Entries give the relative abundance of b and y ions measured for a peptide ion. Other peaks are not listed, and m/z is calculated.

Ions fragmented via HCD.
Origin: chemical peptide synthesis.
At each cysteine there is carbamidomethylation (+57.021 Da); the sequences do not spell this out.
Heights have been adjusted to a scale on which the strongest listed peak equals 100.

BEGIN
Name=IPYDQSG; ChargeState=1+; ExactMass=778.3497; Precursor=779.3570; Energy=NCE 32
No. | m/z | INTENSITY | label
:-: | :-: | :-: | :-:
1 | 211.144 | 44 | b2
2 | 291.130 | 9 | y3
3 | 374.207 | 16 | b3
4 | 406.157 | 9 | y4
5 | 489.234 | 34 | b4
6 | 569.220 | 6 | y5
7 | 617.293 | 22 | b5
8 | 666.273 | 100 | y6
9 | 704.325 | 8 | b6
END

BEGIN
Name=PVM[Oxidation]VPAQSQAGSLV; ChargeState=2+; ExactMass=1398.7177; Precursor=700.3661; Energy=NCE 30
No. | m/z | INTENSITY | label
:-: | :-: | :-: | :-:
1 | 118.086 | 8 | y1
2 | 197.128 | 10 | b2
3 | 231.170 | 49 | y2
4 | 344.164 | 87 | b3
5 | 443.232 | 100 | b4
6 | 446.261 | 9 | y5
7 | 540.285 | 10 | b5
8 | 611.322 | 37 | b6
9 | 661.352 | 10 | y7
10 | 739.381 | 73 | b7
11 | 826.413 | 20 | b8
12 | 954.471 | 24 | b9
13 | 957.500 | 12 | y10
14 | 1025.508 | 16 | b10
15 | 1169.562 | 24 | b12
END

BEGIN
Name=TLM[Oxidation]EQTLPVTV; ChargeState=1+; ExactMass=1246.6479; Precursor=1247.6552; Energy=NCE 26
No. | m/z | INTENSITY | label
:-: | :-: | :-: | :-:
1 | 362.174 | 5 | b3
2 | 415.255 | 33 | y4
3 | 491.217 | 9 | b4
4 | 528.339 | 17 | y5
5 | 619.276 | 38 | b5
6 | 629.387 | 3 | y6
7 | 720.323 | 53 | b6
8 | 757.445 | 3 | y7
9 | 833.407 | 100 | b7
10 | 930.460 | 5 | b8
11 | 1029.529 | 21 | b9
12 | 1130.576 | 8 | b10
END

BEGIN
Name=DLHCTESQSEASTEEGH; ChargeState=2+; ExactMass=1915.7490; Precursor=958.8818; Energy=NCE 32
No. | m/z | INTENSITY | label
:-: | :-: | :-: | :-:
1 | 156.077 | 100 | y1
2 | 213.098 | 68 | y2
3 | 342.141 | 29 | y3
4 | 366.177 | 93 | b3
5 | 471.183 | 17 | y4
6 | 526.208 | 33 | b4
7 | 572.231 | 25 | y5
8 | 627.255 | 17 | b5
9 | 659.263 | 25 | y6
10 | 730.300 | 23 | y7
11 | 756.298 | 18 | b6
12 | 843.330 | 12 | b7
13 | 844.826 | 52 | y15²⁺
14 | 901.368 | 19 | y16²⁺
15 | 946.375 | 24 | y9
16 | 1161.465 | 16 | y11
17 | 1187.463 | 16 | b10
END

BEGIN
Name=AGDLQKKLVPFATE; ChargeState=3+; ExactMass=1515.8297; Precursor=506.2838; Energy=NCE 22
No. | m/z | INTENSITY | label
:-: | :-: | :-: | :-:
1 | 129.066 | 2 | b2
2 | 148.060 | 61 | y1
3 | 244.093 | 5 | b3
4 | 249.108 | 50 | y2
5 | 320.145 | 2 | y3
6 | 357.177 | 5 | b4
7 | 427.758 | 1 | b8²⁺
8 | 477.293 | 15 | b9²⁺
9 | 485.235 | 4 | b5
10 | 525.819 | 2 | b10²⁺
11 | 564.266 | 6 | y5
12 | 599.353 | 19 | b11²⁺
13 | 634.872 | 100 | b12²⁺
14 | 637.379 | 1 | y11²⁺
15 | 685.396 | 74 | b13²⁺
16 | 694.893 | 2 | y12²⁺
17 | 723.404 | 1 | y13²⁺
18 | 953.578 | 3 | b9
END

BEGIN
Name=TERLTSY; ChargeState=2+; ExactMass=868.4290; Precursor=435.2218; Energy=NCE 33
No. | m/z | INTENSITY | label
:-: | :-: | :-: | :-:
1 | 182.081 | 100 | y1
2 | 231.098 | 7 | b2
3 | 269.113 | 31 | y2
4 | 387.199 | 16 | b3
5 | 500.283 | 11 | b4
6 | 601.330 | 34 | b5
7 | 639.346 | 23 | y5
8 | 688.362 | 44 | b6
9 | 768.389 | 18 | y6
END

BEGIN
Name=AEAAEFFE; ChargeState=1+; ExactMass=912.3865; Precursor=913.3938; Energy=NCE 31
No. | m/z | INTENSITY | label
:-: | :-: | :-: | :-:
1 | 148.060 | 5 | y1
2 | 201.087 | 54 | b2
3 | 272.124 | 100 | b3
4 | 295.129 | 26 | y2
5 | 343.161 | 32 | b4
6 | 442.197 | 7 | y3
7 | 472.204 | 22 | b5
8 | 619.272 | 11 | b6
END